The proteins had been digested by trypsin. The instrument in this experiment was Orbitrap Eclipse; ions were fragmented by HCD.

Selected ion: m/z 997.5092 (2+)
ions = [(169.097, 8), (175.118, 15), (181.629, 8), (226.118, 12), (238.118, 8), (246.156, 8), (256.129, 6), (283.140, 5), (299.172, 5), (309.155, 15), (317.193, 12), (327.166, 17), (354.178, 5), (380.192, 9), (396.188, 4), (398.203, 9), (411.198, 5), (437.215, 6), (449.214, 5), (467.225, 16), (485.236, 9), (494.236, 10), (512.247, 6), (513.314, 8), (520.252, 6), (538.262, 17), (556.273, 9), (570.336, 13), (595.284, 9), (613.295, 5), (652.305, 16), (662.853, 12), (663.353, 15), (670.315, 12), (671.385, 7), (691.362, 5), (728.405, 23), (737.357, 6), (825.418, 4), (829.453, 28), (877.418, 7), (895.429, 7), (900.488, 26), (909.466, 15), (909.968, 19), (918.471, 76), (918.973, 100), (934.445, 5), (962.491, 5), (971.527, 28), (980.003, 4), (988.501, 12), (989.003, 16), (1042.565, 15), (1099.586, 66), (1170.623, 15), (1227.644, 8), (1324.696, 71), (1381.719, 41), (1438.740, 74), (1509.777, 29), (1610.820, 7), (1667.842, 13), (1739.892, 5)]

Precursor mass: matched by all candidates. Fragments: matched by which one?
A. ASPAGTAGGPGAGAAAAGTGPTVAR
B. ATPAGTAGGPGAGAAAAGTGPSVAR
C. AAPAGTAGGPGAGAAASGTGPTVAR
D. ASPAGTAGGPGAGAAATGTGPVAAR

Candidate D, ASPAGTAGGPGAGAAATGTGPVAAR. Per candidate, the matched b and y ions number 25 for A, 3 for B, 2 for C and 30 for D.

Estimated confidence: very strong, 99%
Fragment ions: 169.097 [internal PA] | 175.118 [y1] | 226.118 [internal PAG] | 238.118 [b3-H2O] | 246.156 [y2] | 256.129 [b3] | 283.140 [internal AGGP] | 299.172 [a4] | 309.155 [b4-H2O] | 317.193 [y3] | 327.166 [b4] | 354.178 [internal PGAGA] | 398.203 [internal PAGTA] | 467.225 [b6-H2O] | 485.236 [b6] | 513.314 [y5] | 538.262 [b7-H2O] | 556.273 [b7] | 570.336 [y6] | 595.284 [b8-H2O] | 613.295 [b8] | 652.305 [b9-H2O] | 662.853 [y16++] | 663.353 [y16++ 13C] | 670.315 [b9] | 671.385 [y7] | 691.362 [y17++] | 728.405 [y8] | 825.418 [y21-H2O++] | 829.453 [y9] | 877.418 [b12-H2O] | 895.429 [b12] | 900.488 [y10] | 909.466 [y23-H2O++] | 909.968 [y23-H2O++ 13C] | 918.471 [y23++] | 918.973 [y23++ 13C] | 934.445 [b13-H2O] | 971.527 [y11] | 988.501 [parent-H2O++] | 989.003 [parent-H2O++ 13C] | 1042.565 [y12] | 1099.586 [y13] | 1170.623 [y14] | 1227.644 [y15] | 1324.696 [y16] | 1381.719 [y17] | 1438.740 [y18] | 1509.777 [y19] | 1610.820 [y20] | 1667.842 [y21]